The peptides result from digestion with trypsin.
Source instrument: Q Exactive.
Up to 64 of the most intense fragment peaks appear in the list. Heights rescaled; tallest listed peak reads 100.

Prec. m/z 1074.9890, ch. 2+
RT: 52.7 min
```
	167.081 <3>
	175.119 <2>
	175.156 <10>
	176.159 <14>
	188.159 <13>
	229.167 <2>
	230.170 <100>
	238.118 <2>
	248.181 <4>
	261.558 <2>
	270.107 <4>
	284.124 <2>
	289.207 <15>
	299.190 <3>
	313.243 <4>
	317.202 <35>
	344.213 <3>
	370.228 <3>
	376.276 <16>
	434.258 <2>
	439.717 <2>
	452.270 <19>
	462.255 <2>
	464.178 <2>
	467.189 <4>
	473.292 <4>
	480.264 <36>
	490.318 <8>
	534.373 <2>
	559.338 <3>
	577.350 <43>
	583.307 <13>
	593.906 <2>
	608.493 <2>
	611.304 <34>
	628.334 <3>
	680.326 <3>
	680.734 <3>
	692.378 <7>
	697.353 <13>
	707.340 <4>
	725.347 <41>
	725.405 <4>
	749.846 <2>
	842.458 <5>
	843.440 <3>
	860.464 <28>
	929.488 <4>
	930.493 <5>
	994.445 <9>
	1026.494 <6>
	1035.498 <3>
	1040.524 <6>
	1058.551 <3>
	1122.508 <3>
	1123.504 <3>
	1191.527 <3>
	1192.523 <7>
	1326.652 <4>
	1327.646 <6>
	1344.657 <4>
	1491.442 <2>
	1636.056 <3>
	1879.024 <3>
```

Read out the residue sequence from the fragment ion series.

Precursor (2+) at m/z 1074.9890: neutral mass 2147.963 Da.

Beginning at water plus a proton (19.018), read the y ions from the C-terminus:
y1 376.276: +357.258 = K(+229.16)
y2 490.318: +114.042 = N
y3 577.350: +87.032 = S
y4 692.378: +115.028 = D
y6 860.464: +168.086 = a mass that would fit A + P
Last y -> MH+ (whole peptide): 1288.51 = an unread stretch

b ladder, starting at 1.007 for a proton, read from the N-terminus:
b1 317.202: +316.195 = S with the terminal +229.16
b2 480.264: +163.062 = Y
b3 611.304: +131.040 = M
b4 725.347: +114.043 = N
b? 994.445: +269.098 = an unread stretch
b? 1122.508: +128.063 = Q

Between the cleavages of b 1122.508 and y 860.464, by the precursor mass: 167.01 = S(+79.97)

Reading, N- to C-terminus: [TMT6plex]-SYMN(269.098 Da)QS[Phospho](168.086 Da)DSNK[TMT6plex] (unresolved stretches are given as masses).

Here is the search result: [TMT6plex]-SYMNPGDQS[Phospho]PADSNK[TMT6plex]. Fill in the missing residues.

269.098: PGD, 269.101 by calculation
168.086: PA, 168.090 by calculation
The whole peptide comes to 2147.960 Da, against 2147.963 measured.

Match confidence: very high
Ions assigned: 230.170 is intact tag, 270.107 is internal PGD, 284.124 is internal PAD, 289.207 is a_1, 317.202 is b_1, 376.276 is y_1, 452.270 is a_2, 462.255 is b_2-18, 473.292 is y_2-17, 480.264 is b_2, 490.318 is y_2, 559.338 is y_3-18, 577.350 is y_3, 583.307 is a_3, 611.304 is b_3, 692.378 is y_4, 697.353 is a_4, 707.340 is b_4-18, 725.347 is b_4, 842.458 is y_6-18, 843.440 is y_6-17, 860.464 is y_6, 929.488 is y_7-98, 930.493 is y_7-98+i, 994.445 is b_7, 1122.508 is b_8, 1123.504 is b_8+i, 1191.527 is b_9-98, 1326.652 is y_11-98, 1327.646 is y_11-98+i